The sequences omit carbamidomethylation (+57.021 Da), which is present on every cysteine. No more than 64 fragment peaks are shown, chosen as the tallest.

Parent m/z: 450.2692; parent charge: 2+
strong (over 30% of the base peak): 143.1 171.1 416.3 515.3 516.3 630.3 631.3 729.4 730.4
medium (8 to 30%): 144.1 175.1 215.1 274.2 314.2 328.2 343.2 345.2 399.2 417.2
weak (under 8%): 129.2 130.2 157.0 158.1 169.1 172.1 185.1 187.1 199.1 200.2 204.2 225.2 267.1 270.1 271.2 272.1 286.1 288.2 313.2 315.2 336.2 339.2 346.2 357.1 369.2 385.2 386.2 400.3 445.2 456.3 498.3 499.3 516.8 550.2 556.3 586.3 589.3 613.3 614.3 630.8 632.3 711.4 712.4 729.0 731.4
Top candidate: AVVDVAGIR (firm)
Elemental formula: C39H70N12O12 | Monoisotopic mass: 898.5236 Da | Precursor error: +0.3 ppm | Matched intensity: 67% | Bonds covered: 7 of 8 | Species: Trichodesmium erythraeum | Observed mass: 898.524 Da | Residues the ladder does not order: A1-V2
Explained peaks:
175.1  y1
288.2  y2
345.2  y3
416.3  y4
515.3  y5
630.3  y6
729.4  y7
171.1  b2
270.1  b3
385.2  b4
158.1  y1-NH3
271.2  y2-NH3
328.2  y3-NH3
399.2  y4-NH3
498.3  y5-NH3
613.3  y6-NH3
711.4  y7-H2O
143.1  a2
456.3  a5
400.3  y4-NH3 M+1
417.2  y4 M+1
516.3  y5 M+1

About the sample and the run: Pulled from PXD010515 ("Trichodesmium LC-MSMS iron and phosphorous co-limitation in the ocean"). Sample organism: Trichodesmium erythraeum IMS101. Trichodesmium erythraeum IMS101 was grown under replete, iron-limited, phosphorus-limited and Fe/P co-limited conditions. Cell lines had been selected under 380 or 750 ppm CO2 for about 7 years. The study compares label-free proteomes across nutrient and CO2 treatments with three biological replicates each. Sample conditions: strain: IMS101. Cleaved with trypsin. Instrument: Orbitrap Fusion. Fragments were measured at unit resolution, so match them within 0.5 m/z.